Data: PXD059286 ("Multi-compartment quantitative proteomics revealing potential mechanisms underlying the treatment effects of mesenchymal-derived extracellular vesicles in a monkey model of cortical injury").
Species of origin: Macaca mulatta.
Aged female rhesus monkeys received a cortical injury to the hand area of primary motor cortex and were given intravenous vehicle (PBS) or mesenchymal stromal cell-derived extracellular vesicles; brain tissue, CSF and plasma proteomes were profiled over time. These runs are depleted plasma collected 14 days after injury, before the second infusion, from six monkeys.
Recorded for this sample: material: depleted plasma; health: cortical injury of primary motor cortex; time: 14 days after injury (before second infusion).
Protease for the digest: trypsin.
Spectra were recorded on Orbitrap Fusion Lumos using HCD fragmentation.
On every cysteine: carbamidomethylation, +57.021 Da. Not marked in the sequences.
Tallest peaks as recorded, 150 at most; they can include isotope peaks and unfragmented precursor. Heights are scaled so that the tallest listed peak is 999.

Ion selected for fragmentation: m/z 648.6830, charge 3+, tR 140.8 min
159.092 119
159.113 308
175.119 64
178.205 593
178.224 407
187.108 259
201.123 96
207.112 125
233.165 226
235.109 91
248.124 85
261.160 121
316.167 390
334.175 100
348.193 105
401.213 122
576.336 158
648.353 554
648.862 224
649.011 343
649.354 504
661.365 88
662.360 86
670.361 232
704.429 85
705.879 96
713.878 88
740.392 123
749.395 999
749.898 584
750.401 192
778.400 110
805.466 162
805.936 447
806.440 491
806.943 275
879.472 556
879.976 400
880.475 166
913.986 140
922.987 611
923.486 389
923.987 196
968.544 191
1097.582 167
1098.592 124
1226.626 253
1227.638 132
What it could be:
#1 VSFLSALEEYTKKLSTQ (99%)
Modified residues: none
Molecular formula: C88H142N20O29
Bonds covered: 12 of 16
Species: Macaca mulatta
Assigned peaks: 248.12 y2, 576.34 y5, 704.43 y6, 968.54 y8, 1097.58 y9, 1226.63 y10, 670.36 y11^2+, 705.88 y12^2+, 749.40 y13^2+, 805.94 y14^2+, 879.47 y15^2+, 922.99 y16^2+, 187.11 b2, 334.18 b3, 913.99 y16-H2O^2+, 316.17 b3-H2O, 740.39 b13-NH3^2+, 159.11 a2, 201.12 LS internal, 207.11 SF-CO internal, 233.17 FL-CO internal, 235.11 SF internal, 261.16 FL internal, 348.19 SFL internal, 749.90 y13^2+ iso1, 750.40 y13^2+ iso2, 806.44 y14^2+ iso1, 806.94 y14^2+ iso2, 879.98 y15^2+ iso1, 880.48 y15^2+ iso2, 923.49 y16^2+ iso1, 923.99 y16^2+ iso2, 1098.59 y9 iso1, 1227.64 y10 iso1